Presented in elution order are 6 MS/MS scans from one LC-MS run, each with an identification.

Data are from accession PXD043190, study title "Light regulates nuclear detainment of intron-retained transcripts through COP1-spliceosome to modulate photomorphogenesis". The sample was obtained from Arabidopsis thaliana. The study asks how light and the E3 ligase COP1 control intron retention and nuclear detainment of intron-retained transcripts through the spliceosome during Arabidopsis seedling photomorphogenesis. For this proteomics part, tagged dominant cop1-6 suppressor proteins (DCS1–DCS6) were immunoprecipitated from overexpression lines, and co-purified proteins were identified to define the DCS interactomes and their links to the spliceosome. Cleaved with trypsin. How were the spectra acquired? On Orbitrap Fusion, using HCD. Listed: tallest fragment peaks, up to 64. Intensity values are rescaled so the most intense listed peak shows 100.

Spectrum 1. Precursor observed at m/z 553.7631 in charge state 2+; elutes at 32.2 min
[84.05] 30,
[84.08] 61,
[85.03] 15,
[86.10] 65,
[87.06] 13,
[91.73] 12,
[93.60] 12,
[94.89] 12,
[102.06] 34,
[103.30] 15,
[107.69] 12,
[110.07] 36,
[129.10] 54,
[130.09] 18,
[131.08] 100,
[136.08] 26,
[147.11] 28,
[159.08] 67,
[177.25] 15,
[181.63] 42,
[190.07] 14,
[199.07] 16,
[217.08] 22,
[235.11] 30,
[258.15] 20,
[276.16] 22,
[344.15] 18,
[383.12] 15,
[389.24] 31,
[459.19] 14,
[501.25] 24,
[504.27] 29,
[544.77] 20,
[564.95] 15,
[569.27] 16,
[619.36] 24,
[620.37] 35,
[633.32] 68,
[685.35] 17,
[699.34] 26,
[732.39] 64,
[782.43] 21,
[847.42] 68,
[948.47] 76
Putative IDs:
1. SATDVEDIEK (prob. 0.99)
Cleavages seen: 8 of 9
Residues whose order the peaks leave open: S1-A2
What each peak is:
[84.05] 30 [imm(E-H2O)],
[84.08] 61 [imm(K-NH3)],
[85.03] 15 [unassigned],
[86.10] 65 [imm(L/I)],
[87.06] 13 [unassigned],
[91.73] 12 [unassigned],
[93.60] 12 [unassigned],
[94.89] 12 [unassigned],
[102.06] 34 [imm(E)],
[103.30] 15 [unassigned],
[107.69] 12 [unassigned],
[110.07] 36 [unassigned],
[129.10] 54 [y1-H2O],
[130.09] 18 [y1-NH3],
[131.08] 100 [a2],
[136.08] 26 [unassigned],
[147.11] 28 [y1],
[159.08] 67 [b2],
[177.25] 15 [unassigned],
[181.63] 42 [unassigned],
[190.07] 14 [unassigned],
[199.07] 16 [internal TD-H2O],
[217.08] 22 [internal TD],
[235.11] 30 [unassigned],
[258.15] 20 [y2-H2O],
[276.16] 22 [y2],
[344.15] 18 [internal DVE],
[383.12] 15 [unassigned],
[389.24] 31 [y3],
[459.19] 14 [unassigned],
[501.25] 24 [y9-H2O++],
[504.27] 29 [y4],
[544.77] 20 [precursor-H2O++],
[564.95] 15 [unassigned],
[569.27] 16 [unassigned],
[619.36] 24 [unassigned],
[620.37] 35 [unassigned],
[633.32] 68 [y5],
[685.35] 17 [unassigned],
[699.34] 26 [unassigned],
[732.39] 64 [y6],
[782.43] 21 [unassigned],
[847.42] 68 [y7],
[948.47] 76 [y8]

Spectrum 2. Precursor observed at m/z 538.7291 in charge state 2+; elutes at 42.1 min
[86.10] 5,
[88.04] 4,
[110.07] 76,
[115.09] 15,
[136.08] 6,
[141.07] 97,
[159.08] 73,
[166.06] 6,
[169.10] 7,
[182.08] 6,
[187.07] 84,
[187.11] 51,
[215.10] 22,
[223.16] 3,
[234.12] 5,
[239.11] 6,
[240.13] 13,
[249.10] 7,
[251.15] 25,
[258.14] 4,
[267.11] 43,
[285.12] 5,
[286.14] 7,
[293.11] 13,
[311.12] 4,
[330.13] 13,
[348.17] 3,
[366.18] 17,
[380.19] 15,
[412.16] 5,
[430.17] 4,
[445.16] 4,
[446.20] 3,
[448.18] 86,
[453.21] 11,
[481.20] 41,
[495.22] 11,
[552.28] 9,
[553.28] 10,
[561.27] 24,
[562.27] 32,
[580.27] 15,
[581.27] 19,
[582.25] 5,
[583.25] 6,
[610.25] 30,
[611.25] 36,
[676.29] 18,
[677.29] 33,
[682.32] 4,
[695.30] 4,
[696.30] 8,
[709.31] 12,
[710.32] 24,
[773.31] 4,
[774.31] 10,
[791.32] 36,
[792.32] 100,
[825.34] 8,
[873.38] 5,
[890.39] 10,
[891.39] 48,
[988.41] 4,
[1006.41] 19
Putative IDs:
1. ADVDDIHEY (prob. 0.99)
Cleavages seen: 7 of 8
Residues whose order the peaks leave open: A1-D2
What each peak is:
[86.10] 5 [imm(L/I)],
[88.04] 4 [imm(D)],
[110.07] 76 [imm(H)],
[115.09] 15 [unassigned],
[136.08] 6 [imm(Y)],
[141.07] 97 [unassigned],
[159.08] 73 [a2],
[166.06] 6 [unassigned],
[169.10] 7 [unassigned],
[182.08] 6 [y1],
[187.07] 84 [b2],
[187.11] 51 [unassigned],
[215.10] 22 [unassigned],
[223.16] 3 [unassigned],
[234.12] 5 [unassigned],
[239.11] 6 [unassigned],
[240.13] 13 [unassigned],
[249.10] 7 [unassigned],
[251.15] 25 [unassigned],
[258.14] 4 [a3],
[267.11] 43 [unassigned],
[285.12] 5 [unassigned],
[286.14] 7 [b3],
[293.11] 13 [y2-H2O],
[311.12] 4 [y2],
[330.13] 13 [internal DVD],
[348.17] 3 [unassigned],
[366.18] 17 [internal DIH],
[380.19] 15 [internal IHE],
[412.16] 5 [unassigned],
[430.17] 4 [y3-H2O],
[445.16] 4 [internal DVDD],
[446.20] 3 [unassigned],
[448.18] 86 [y3],
[453.21] 11 [unassigned],
[481.20] 41 [internal DDIH],
[495.22] 11 [internal DIHE],
[552.28] 9 [unassigned],
[553.28] 10 [unassigned],
[561.27] 24 [y4],
[562.27] 32 [unassigned],
[580.27] 15 [unassigned],
[581.27] 19 [unassigned],
[582.25] 5 [unassigned],
[583.25] 6 [unassigned],
[610.25] 30 [unassigned],
[611.25] 36 [unassigned],
[676.29] 18 [y5],
[677.29] 33 [unassigned],
[682.32] 4 [unassigned],
[695.30] 4 [unassigned],
[696.30] 8 [unassigned],
[709.31] 12 [unassigned],
[710.32] 24 [unassigned],
[773.31] 4 [y6-H2O],
[774.31] 10 [unassigned],
[791.32] 36 [y6],
[792.32] 100 [unassigned],
[825.34] 8 [unassigned],
[873.38] 5 [unassigned],
[890.39] 10 [y7],
[891.39] 48 [unassigned],
[988.41] 4 [unassigned],
[1006.41] 19 [unassigned]

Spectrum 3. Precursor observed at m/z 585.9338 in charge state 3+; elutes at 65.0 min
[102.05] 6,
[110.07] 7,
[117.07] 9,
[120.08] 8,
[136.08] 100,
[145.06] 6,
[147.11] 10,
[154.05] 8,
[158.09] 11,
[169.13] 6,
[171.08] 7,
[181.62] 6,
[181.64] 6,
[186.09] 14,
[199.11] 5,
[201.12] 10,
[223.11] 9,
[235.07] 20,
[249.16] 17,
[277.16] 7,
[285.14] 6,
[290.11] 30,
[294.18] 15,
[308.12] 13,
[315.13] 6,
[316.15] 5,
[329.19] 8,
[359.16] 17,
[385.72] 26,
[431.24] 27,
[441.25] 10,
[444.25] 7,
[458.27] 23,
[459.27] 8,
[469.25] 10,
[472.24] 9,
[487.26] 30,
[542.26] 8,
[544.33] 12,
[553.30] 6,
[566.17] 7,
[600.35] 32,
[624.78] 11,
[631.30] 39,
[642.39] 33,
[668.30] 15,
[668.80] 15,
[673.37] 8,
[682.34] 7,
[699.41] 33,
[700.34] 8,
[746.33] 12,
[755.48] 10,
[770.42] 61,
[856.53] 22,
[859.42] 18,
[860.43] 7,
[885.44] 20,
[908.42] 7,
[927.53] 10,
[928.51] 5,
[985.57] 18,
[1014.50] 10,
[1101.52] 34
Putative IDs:
1. GSYLSM(+15.99)SEDPEIHFK (prob. 0.99)
Cleavages seen: 13 of 14
Residues whose order the peaks leave open: G1-S2
What each peak is:
[102.05] 6 [imm(E)],
[110.07] 7 [imm(H)],
[117.07] 9 [a2],
[120.08] 8 [imm(F)],
[136.08] 100 [imm(Y)],
[145.06] 6 [b2],
[147.11] 10 [y1],
[154.05] 8 [unassigned],
[158.09] 11 [unassigned],
[169.13] 6 [unassigned],
[171.08] 7 [unassigned],
[181.62] 6 [unassigned],
[181.64] 6 [unassigned],
[186.09] 14 [unassigned],
[199.11] 5 [unassigned],
[201.12] 10 [internal LS],
[223.11] 9 [unassigned],
[235.07] 20 [internal SM(+15.99)],
[249.16] 17 [unassigned],
[277.16] 7 [y2-NH3],
[285.14] 6 [internal HF],
[290.11] 30 [b3-H2O],
[294.18] 15 [y2],
[308.12] 13 [b3],
[315.13] 6 [unassigned],
[316.15] 5 [unassigned],
[329.19] 8 [unassigned],
[359.16] 17 [unassigned],
[385.72] 26 [y6++],
[431.24] 27 [y3],
[441.25] 10 [unassigned],
[444.25] 7 [unassigned],
[458.27] 23 [unassigned],
[459.27] 8 [unassigned],
[469.25] 10 [unassigned],
[472.24] 9 [unassigned],
[487.26] 30 [unassigned],
[542.26] 8 [y9-H2O++],
[544.33] 12 [y4],
[553.30] 6 [unassigned],
[566.17] 7 [unassigned],
[600.35] 32 [unassigned],
[624.78] 11 [y10++],
[631.30] 39 [unassigned],
[642.39] 33 [unassigned],
[668.30] 15 [y11++],
[668.80] 15 [y11++ isotope],
[673.37] 8 [y5],
[682.34] 7 [unassigned],
[699.41] 33 [unassigned],
[700.34] 8 [unassigned],
[746.33] 12 [unassigned],
[755.48] 10 [unassigned],
[770.42] 61 [y6],
[856.53] 22 [unassigned],
[859.42] 18 [unassigned],
[860.43] 7 [unassigned],
[885.44] 20 [y7],
[908.42] 7 [unassigned],
[927.53] 10 [unassigned],
[928.51] 5 [unassigned],
[985.57] 18 [unassigned],
[1014.50] 10 [y8],
[1101.52] 34 [y9]

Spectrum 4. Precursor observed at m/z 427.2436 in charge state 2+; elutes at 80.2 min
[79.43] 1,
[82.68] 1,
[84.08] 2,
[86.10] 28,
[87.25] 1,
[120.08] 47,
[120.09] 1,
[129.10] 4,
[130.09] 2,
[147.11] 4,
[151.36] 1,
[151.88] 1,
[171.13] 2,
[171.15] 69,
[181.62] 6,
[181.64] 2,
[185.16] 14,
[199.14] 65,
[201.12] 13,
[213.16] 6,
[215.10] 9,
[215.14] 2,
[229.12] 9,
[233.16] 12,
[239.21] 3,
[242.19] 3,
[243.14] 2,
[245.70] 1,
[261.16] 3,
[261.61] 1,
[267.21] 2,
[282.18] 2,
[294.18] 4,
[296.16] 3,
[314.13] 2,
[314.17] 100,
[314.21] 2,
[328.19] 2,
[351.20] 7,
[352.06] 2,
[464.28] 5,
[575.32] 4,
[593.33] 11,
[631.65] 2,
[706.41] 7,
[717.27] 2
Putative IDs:
1. FLELGFK (prob. 0.95)
Cleavages seen: 6 of 6
Residues whose order the peaks leave open: none
What each peak is:
[79.43] 1 [unassigned],
[82.68] 1 [unassigned],
[84.08] 2 [imm(K-NH3)],
[86.10] 28 [imm(L/I)],
[87.25] 1 [unassigned],
[120.08] 47 [imm(F)],
[120.09] 1 [unassigned],
[129.10] 4 [y1-H2O],
[130.09] 2 [y1-NH3],
[147.11] 4 [y1],
[151.36] 1 [unassigned],
[151.88] 1 [unassigned],
[171.13] 2 [unassigned],
[171.15] 69 [unassigned],
[181.62] 6 [unassigned],
[181.64] 2 [unassigned],
[185.16] 14 [unassigned],
[199.14] 65 [unassigned],
[201.12] 13 [unassigned],
[213.16] 6 [unassigned],
[215.10] 9 [unassigned],
[215.14] 2 [unassigned],
[229.12] 9 [unassigned],
[233.16] 12 [a2],
[239.21] 3 [unassigned],
[242.19] 3 [unassigned],
[243.14] 2 [unassigned],
[245.70] 1 [unassigned],
[261.16] 3 [b2],
[261.61] 1 [unassigned],
[267.21] 2 [unassigned],
[282.18] 2 [unassigned],
[294.18] 4 [y2],
[296.16] 3 [unassigned],
[314.13] 2 [unassigned],
[314.17] 100 [unassigned],
[314.21] 2 [unassigned],
[328.19] 2 [unassigned],
[351.20] 7 [y3],
[352.06] 2 [unassigned],
[464.28] 5 [y4],
[575.32] 4 [y5-H2O],
[593.33] 11 [y5],
[631.65] 2 [unassigned],
[706.41] 7 [y6],
[717.27] 2 [unassigned]

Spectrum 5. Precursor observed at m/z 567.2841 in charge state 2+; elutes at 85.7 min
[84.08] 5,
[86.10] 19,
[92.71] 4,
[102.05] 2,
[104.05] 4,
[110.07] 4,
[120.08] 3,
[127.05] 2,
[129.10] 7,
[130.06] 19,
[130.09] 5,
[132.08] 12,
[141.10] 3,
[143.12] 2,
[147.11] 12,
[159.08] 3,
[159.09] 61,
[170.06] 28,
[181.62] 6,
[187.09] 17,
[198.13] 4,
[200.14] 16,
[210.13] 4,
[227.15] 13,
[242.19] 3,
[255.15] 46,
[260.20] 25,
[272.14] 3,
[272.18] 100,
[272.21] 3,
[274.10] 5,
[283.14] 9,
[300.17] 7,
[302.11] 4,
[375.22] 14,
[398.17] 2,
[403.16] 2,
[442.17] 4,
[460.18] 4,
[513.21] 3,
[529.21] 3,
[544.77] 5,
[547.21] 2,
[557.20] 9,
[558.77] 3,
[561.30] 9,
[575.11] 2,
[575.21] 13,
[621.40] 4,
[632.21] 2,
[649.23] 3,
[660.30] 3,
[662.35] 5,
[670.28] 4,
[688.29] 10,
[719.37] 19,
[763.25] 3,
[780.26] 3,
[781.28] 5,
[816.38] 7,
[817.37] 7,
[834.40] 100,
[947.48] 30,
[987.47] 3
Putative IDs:
1. WIN(+0.98)GTWDLK (prob. 0.99)
Cleavages seen: 8 of 8
Residues whose order the peaks leave open: none
What each peak is:
[84.08] 5 [imm(K-NH3)],
[86.10] 19 [imm(L/I)],
[92.71] 4 [unassigned],
[102.05] 2 [unassigned],
[104.05] 4 [unassigned],
[110.07] 4 [unassigned],
[120.08] 3 [unassigned],
[127.05] 2 [unassigned],
[129.10] 7 [y1-H2O],
[130.06] 19 [unassigned],
[130.09] 5 [y1-NH3],
[132.08] 12 [unassigned],
[141.10] 3 [unassigned],
[143.12] 2 [unassigned],
[147.11] 12 [y1],
[159.08] 3 [internal GT],
[159.09] 61 [imm(W)],
[170.06] 28 [unassigned],
[181.62] 6 [unassigned],
[187.09] 17 [unassigned],
[198.13] 4 [unassigned],
[200.14] 16 [unassigned],
[210.13] 4 [unassigned],
[227.15] 13 [unassigned],
[242.19] 3 [y2-H2O],
[255.15] 46 [unassigned],
[260.20] 25 [y2],
[272.14] 3 [unassigned],
[272.18] 100 [a2],
[272.21] 3 [unassigned],
[274.10] 5 [internal N(+0.98)GT],
[283.14] 9 [unassigned],
[300.17] 7 [b2],
[302.11] 4 [internal WD],
[375.22] 14 [y3],
[398.17] 2 [b3-NH3],
[403.16] 2 [internal TWD],
[442.17] 4 [unassigned],
[460.18] 4 [internal N(+0.98)GTW],
[513.21] 3 [unassigned],
[529.21] 3 [unassigned],
[544.77] 5 [unassigned],
[547.21] 2 [unassigned],
[557.20] 9 [unassigned],
[558.77] 3 [precursor-NH3++],
[561.30] 9 [y4],
[575.11] 2 [unassigned],
[575.21] 13 [unassigned],
[621.40] 4 [unassigned],
[632.21] 2 [unassigned],
[649.23] 3 [unassigned],
[660.30] 3 [unassigned],
[662.35] 5 [y5],
[670.28] 4 [unassigned],
[688.29] 10 [unassigned],
[719.37] 19 [y6],
[763.25] 3 [unassigned],
[780.26] 3 [unassigned],
[781.28] 5 [unassigned],
[816.38] 7 [y7-H2O],
[817.37] 7 [y7-NH3],
[834.40] 100 [y7],
[947.48] 30 [y8],
[987.47] 3 [unassigned]

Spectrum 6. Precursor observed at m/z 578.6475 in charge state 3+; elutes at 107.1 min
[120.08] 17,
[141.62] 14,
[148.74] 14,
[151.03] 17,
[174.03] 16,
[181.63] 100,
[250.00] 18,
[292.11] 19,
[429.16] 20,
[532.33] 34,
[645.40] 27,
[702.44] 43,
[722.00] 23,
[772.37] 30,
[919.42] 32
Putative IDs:
1. SREEVGNFLGLPIFR (prob. 0.90)
Cleavages seen: 4 of 14
Residues whose order the peaks leave open: S1-N7, G10-L11, P12-R15
What each peak is:
[120.08] 17 [imm(F)],
[141.62] 14 [unassigned],
[148.74] 14 [unassigned],
[151.03] 17 [unassigned],
[174.03] 16 [unassigned],
[181.63] 100 [unassigned],
[250.00] 18 [unassigned],
[292.11] 19 [unassigned],
[429.16] 20 [unassigned],
[532.33] 34 [y4],
[645.40] 27 [unassigned],
[702.44] 43 [y6],
[722.00] 23 [unassigned],
[772.37] 30 [b7],
[919.42] 32 [b8]